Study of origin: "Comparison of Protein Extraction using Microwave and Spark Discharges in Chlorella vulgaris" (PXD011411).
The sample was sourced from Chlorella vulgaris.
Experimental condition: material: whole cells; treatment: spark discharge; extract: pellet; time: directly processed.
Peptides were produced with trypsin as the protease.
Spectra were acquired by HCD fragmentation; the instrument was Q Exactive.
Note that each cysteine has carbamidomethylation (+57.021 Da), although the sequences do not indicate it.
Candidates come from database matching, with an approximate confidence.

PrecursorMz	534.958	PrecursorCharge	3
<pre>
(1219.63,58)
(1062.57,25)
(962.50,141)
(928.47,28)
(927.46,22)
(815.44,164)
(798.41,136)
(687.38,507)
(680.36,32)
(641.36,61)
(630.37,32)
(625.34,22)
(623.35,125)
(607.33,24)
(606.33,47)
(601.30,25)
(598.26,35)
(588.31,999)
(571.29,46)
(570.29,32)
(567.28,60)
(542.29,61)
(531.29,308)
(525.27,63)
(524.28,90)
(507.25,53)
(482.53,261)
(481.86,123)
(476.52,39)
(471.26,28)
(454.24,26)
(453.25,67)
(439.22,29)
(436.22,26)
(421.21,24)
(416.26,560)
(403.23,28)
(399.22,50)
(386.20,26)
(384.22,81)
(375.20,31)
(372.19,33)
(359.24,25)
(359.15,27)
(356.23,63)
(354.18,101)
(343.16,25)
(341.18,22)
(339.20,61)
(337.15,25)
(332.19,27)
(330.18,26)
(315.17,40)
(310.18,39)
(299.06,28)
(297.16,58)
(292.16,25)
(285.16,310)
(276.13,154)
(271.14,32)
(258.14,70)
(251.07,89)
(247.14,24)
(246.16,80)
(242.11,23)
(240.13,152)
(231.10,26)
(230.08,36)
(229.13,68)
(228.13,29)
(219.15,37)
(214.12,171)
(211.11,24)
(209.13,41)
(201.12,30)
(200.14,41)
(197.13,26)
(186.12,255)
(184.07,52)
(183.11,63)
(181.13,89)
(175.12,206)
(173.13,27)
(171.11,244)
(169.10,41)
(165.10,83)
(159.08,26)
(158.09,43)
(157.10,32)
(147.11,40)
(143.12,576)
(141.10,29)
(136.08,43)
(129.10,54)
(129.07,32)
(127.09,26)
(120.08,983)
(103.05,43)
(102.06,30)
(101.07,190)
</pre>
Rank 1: AVNVGTVFQVGDGIAR
Estimated probability: 99%
Modified residues: none
Monoisotopic mass: 1601.8526 Da
Bond coverage: 13 of 15
From protein: ATP synthase subunit alpha, chloroplastic (atpA, P56294)
Location: 26-41
Organism: Chlorella vulgaris
Peak annotations: imm. Q at 101.07 | imm. F at 120.08 | VG-CO internal at 129.10 | a2 at 143.12 | VG internal at 157.10 | y1-NH3 at 158.09 | GT internal at 159.08 | b2 at 171.11 | TV-CO internal at 173.13 | y1 at 175.12 | TV-H2O internal at 183.11 | VN-CO internal at 186.12 | QV-CO internal at 200.14 | TV internal at 201.12 | VN internal at 214.12 | VF-CO internal at 219.15 | QV internal at 228.13 | y2-NH3 at 229.13 | GDG internal at 230.08 | VGT-H2O internal at 240.13 | y2 at 246.16 | VF internal at 247.14 | VGT internal at 258.14 | NVG internal at 271.14 | FQ internal at 276.13 | b3 at 285.16 | GDGI internal at 343.16 | a4 at 356.23 | y3 at 359.24 | NVGT internal at 372.19 | VFQ internal at 375.20 | b4 at 384.22 | y8-H2O++ at 399.22 | y4 at 416.26 | b6-H2O at 524.28 | b6-NH3 at 525.27 | y5 at 531.29 | b6 at 542.29 | y6-H2O at 570.29 | y6-NH3 at 571.29 | y6 at 588.31 | b7-H2O at 623.35 | b7 at 641.36 | y7 at 687.38 | y8-NH3 at 798.41 | y8 at 815.44 | y9 at 962.50 | y12 at 1219.63